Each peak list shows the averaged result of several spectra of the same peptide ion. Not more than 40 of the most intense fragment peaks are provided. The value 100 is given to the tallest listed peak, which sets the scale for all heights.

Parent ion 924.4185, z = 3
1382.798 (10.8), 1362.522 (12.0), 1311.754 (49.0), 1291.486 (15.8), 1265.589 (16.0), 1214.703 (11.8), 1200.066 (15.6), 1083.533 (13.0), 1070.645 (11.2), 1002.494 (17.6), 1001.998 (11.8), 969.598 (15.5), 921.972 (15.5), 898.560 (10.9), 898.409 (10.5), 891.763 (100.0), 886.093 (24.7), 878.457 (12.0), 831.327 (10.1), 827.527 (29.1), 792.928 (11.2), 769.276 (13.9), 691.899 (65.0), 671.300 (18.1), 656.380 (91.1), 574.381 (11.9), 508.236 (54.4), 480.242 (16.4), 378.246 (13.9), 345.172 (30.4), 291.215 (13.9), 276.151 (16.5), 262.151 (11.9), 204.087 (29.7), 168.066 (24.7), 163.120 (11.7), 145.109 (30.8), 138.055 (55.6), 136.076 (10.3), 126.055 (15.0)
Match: (itraq4)-MS(ph)YYC(cam)SGNSDAPGSTAAPRPVSK(itraq4) (confidence 99%)
PTMs: an iTRAQ 4-plex tag on the N-terminus, phosphorylation on S2, carbamidomethylation on C5 and an iTRAQ 4-plex tag on K23
Theoretical neutral mass: 2770.2336 Da
Bonds covered: 15 of 22
Species: Mus musculus
Peaks accounted for: 136.076 is imm. Y; 145.109 is whole tag; 276.151 is b(1); 291.215 is y(1); 345.172 is b(2)-H3PO4; 378.246 is y(2); 508.236 is b(3)-H3PO4; 656.380 is y(12)++; 671.300 is b(4)-H3PO4; 691.899 is y(13)++; 769.276 is b(4); 792.928 is y(15)++; 827.527 is y(6); 831.327 is b(5)-H3PO4; 878.457 is y(17)++; 891.763 is precursor-H3PO4+++; 898.560 is y(7); 921.972 is y(18)++; 969.598 is y(8); 1001.998 is y(19)++; 1002.494 is y(19)++ 13C; 1070.645 is y(9); 1083.533 is y(20)++; 1214.703 is y(11); 1291.486 is b(10)-H3PO4; 1311.754 is y(12); 1362.522 is b(11)-H3PO4; 1382.798 is y(13)

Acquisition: Sample: Mus musculus. Frag. method: HCD.